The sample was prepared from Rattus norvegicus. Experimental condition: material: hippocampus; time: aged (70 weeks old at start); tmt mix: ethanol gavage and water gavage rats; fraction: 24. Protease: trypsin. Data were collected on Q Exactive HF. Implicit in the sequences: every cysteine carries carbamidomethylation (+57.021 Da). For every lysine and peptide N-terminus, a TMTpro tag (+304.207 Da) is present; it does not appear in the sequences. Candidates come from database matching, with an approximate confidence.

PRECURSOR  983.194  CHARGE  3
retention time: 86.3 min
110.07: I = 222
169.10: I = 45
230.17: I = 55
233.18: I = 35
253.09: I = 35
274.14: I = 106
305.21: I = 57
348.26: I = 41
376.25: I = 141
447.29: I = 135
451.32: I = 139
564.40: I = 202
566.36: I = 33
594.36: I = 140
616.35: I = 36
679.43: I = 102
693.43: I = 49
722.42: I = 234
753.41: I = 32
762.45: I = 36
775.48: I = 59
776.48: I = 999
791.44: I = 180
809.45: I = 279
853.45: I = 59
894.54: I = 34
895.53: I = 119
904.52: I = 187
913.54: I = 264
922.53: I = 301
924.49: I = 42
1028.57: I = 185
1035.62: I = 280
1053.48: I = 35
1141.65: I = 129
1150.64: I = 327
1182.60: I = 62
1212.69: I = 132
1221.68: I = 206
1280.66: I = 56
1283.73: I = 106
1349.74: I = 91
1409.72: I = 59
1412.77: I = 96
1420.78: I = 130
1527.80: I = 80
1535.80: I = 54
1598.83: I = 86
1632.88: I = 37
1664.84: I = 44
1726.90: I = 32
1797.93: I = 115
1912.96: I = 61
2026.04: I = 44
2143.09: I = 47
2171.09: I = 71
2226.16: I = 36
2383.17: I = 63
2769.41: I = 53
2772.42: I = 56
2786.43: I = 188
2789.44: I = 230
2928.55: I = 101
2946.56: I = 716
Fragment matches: 110.07 [imm(H)], 253.09 [internal DH], 305.21 [cleaved tag], 348.26 [a1], 376.25 [b1], 447.29 [b2], 451.32 [y1], 564.40 [y2], 566.36 [a3], 594.36 [b3], 679.43 [y3], 722.42 [b4], 776.48 [y4], 791.44 [b5-H2O], 809.45 [b5], 894.54 [a6], 895.53 [y5-H2O], 904.52 [b6-H2O], 913.54 [y5], 922.53 [b6], 1028.57 [y6], 1035.62 [b7], 1141.65 [y7], 1150.64 [b8], 1212.69 [y8], 1221.68 [b9], 1283.73 [y9], 1349.74 [b10], 1412.77 [y10], 1420.78 [b11], 1527.80 [y11], 1535.80 [b12], 1598.83 [y12], 1664.84 [b13], 1726.90 [y13], 1797.93 [y14], 1912.96 [y15], 2026.04 [y16], 2226.16 [y18]
Candidates, best first:
* AAFQSLLDAQADEAALDHPDLK: 99%
Chemical formula: C118[13C]14H209N29[15N]4O42; Monoisotopic mass: 2946.5584 Da; Share of listed intensity explained: 72%; Bonds covered: 21 of 21; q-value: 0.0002; From protein: COMM domain-containing protein 3 (Commd3, Q6P9U3); Location: 31-52; Species: Rattus norvegicus; Precursor neutral mass: 2946.560 Da; Order not fixed by the main ion series: none